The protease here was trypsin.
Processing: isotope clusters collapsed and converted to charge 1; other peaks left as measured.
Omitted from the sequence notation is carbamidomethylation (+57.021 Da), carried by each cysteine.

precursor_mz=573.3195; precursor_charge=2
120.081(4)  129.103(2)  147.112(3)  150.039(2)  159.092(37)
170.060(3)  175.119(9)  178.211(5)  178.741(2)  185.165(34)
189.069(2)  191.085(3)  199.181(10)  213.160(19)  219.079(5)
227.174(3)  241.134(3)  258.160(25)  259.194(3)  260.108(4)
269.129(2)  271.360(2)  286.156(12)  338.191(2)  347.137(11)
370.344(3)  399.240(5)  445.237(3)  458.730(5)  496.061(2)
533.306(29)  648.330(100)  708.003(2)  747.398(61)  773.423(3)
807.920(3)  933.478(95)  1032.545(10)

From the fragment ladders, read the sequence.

The precursor ion at m/z 573.3195 carries charge 2+, so its neutral mass is 1144.624 Da.

y ions: C-terminus first, starting mass water plus a proton (19.018):
y1 175.119: +156.101 = R
y(n) 533.306: +358.187 = a gap that this step does not resolve
y(n) 648.330: +115.024 = perhaps D
y(n) 747.398: +99.068 = V
y(n) 933.478: +186.080 = W
y(n) 1032.545: +99.067 = V
The gap from the last y ion to the whole peptide (MH+) is 113.09, which corresponds to L/I

b ions, from the N-terminus, starting at a proton (1.007):
b2 213.160: +212.153 = possibly L/I + V
b3 399.240: +186.080 = W

So far the sequence reads LVWV<gap 115.024><gap 358.187>R, with masses in place of the unread parts. Leu and Ile weigh the same, so both are written L.

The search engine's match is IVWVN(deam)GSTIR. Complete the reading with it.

115.024 Da is N(deam), whose residues add up to 115.027.
358.187 Da is GSTI, whose residues add up to 358.185.
Total: 1144.624 Da calculated, 1144.624 Da from the precursor.

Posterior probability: 0.99
Peak identities: y1 +R 175.119 | y5 533.306 | y6 +N(deam) 648.330 | y7 +V 747.398 | y8 +W 933.478 | y9 +V 1032.545 | b2 +IV 213.160 | b3 +W 399.240 | y8-NH3++ 458.730 | a2 185.165 | internal VW-CO 258.160 | internal VW 286.156 | Imm-W 159.092